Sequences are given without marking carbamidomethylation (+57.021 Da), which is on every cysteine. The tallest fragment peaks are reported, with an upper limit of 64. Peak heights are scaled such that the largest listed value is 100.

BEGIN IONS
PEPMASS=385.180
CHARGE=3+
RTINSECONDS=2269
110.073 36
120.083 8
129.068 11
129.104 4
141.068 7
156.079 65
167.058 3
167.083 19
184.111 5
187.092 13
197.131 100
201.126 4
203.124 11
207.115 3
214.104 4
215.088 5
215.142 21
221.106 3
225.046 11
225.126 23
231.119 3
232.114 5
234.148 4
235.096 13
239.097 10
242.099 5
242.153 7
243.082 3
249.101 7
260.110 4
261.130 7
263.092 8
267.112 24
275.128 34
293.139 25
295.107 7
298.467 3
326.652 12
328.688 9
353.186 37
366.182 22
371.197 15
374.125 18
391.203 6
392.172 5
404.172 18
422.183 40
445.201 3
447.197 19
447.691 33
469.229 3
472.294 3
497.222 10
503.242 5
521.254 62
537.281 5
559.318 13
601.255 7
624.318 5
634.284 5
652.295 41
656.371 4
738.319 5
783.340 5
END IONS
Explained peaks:
156.079: y1 +H
293.139: y2 +H
422.183: y3 +E
521.254: y4 +V
261.130: y4(2+)
652.295: y5 +M
326.652: y5(2+)
783.340: y6 +M
392.172: y6(2+)
371.197: b3 +ELQ
275.128: y2-H2O
404.172: y3-H2O
503.242: y4-H2O
634.284: y5-H2O
447.197: y7-H2O(2+)
447.691: y7-NH3(2+)
225.126: b2-H2O
353.186: b3-H2O
215.142: a2
203.124: internal MV-CO
231.119: internal MV
232.114: internal QM-CO
235.096: internal MM-CO
242.153: internal LQ
249.101: internal EH-H2O
260.110: internal QM
263.092: internal MM
267.112: internal EH
366.182: internal VEH
497.222: internal MVEH
110.073: Imm-H
First choice: ELQMMVEHH
Confidence: 99%
Next best: none close
Source protein: Protein phosphatase 1 regulatory subunit 1A (PPP1R1A, Q13522)
Position in protein: 83-91
Precursor neutral mass: 1152.518 Da
Order not fixed by the main ion series: E1-Q3

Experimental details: In terms of species, the sample is from Homo sapiens. Peptides were fragmented with HCD.